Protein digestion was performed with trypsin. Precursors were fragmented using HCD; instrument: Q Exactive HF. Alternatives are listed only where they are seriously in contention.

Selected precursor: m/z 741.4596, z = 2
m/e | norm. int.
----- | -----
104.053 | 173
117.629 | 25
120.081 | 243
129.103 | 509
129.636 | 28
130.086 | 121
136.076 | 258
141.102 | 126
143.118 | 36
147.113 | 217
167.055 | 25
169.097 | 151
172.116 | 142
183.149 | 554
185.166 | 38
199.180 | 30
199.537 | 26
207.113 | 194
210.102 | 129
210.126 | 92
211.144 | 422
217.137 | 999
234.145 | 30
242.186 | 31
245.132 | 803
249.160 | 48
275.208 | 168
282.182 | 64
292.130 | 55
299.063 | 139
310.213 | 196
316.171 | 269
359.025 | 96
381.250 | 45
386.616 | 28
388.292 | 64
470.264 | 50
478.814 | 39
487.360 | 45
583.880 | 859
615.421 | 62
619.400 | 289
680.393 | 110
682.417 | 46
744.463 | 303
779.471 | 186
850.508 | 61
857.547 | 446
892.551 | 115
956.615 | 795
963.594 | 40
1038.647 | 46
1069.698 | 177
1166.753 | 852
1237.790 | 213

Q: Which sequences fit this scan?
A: MLAPIVLEQVLKK, probability 0.99

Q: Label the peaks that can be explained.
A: 104.053 [imm(M)] | 129.103 [y1-H2O] | 130.086 [y1-NH3] | 141.102 [int AP-CO] | 147.113 [y1] | 169.097 [int AP] | 183.149 [int PI-CO] | 211.144 [int PI] | 217.137 [a2] | 242.186 [int LK] | 245.132 [b2] | 275.208 [y2] | 282.182 [int LAP] | 310.213 [int PIV] | 316.171 [b3] | 381.250 [int APIV] | 388.292 [y3] | 470.264 [int VLEQ] | 478.814 [y8^2+] | 487.360 [y4] | 583.880 [y10^2+] | 615.421 [y5] | 619.400 [y11^2+] | 744.463 [y6] | 857.547 [y7] | 956.615 [y8] | 1069.698 [y9] | 1166.753 [y10] | 1237.790 [y11]

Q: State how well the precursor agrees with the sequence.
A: Computed m/z 741.4598, giving -0.3 ppm error.

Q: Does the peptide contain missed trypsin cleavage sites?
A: The enzyme failed to cut after K12, giving a count of 1.

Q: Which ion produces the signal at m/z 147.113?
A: m/z 147.113 is due to y1, that is, the last residue (K), charge 1+.

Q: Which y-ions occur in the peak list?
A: y1, y2, y3, y4, y5, y6, y7, y8, y9, y10 and y11.